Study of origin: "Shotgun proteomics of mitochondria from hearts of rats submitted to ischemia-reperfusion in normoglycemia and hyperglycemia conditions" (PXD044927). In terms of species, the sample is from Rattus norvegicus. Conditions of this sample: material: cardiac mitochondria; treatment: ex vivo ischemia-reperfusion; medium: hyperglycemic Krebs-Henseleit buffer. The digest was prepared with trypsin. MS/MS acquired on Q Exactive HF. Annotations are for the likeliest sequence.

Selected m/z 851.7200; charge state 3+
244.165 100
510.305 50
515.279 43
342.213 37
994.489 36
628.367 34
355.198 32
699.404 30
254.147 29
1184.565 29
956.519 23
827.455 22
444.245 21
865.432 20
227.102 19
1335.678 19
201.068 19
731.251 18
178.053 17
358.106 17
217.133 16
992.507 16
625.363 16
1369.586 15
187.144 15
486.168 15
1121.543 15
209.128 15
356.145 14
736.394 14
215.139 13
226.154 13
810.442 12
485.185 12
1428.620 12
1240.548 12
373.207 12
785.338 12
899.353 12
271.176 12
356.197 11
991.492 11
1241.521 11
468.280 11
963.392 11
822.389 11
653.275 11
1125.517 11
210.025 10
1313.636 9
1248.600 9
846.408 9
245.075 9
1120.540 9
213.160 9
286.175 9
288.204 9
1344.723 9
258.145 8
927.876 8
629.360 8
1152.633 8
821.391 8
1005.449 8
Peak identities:
y2 +PK: 244.165
y3 +E: 373.207
y4 +A: 444.245
y5 +A: 515.279
y5^2: 258.145
y6 +L: 628.367
y7 +A: 699.404
y8 +Q: 827.455
y9 +E: 956.519
y10 +C[+125.0477]: 1184.565
y12 +DE: 1428.620
y21^3: 785.338
b3 +KAA: 271.176
b4 +A: 342.213
b6 +PA: 510.305
b8 +PE: 736.394
b9 +E: 865.432
b10 +E: 994.489
b11 +M: 1125.517
b12 +D: 1240.548
b13 +E: 1369.586
b16^2 +C[+125.0477]EQ: 927.876
b17^2 +A: 963.392
y2-H2O: 226.154
y3-H2O: 355.198
y8-NH3: 810.442
b3-NH3: 254.147
int(PE): 227.102
int(DE): 245.075
int(PEE): 356.145
int(EC[+125.0477]): 358.106
int(PEEE): 485.185
int(C[+125.0477]EQ): 486.168
int(PAPEEE): 653.275
int(PEEEMD): 731.251
Call: KAAAPAPEEEMDEC[+125.0477]EQALAAEPK
Reliability: 99%
Mods: N-ethylmaleimide on C14
Molecular formula: C107H169N27O41S2
Calculated mass: 2552.1411 Da
Mass error: -1.1 ppm
Share of listed intensity explained: 69%
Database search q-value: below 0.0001
Neutral mass: 2552.138 Da
Residues the ladder does not order: K1-A2, P5-A6, P7-E8, P22-K23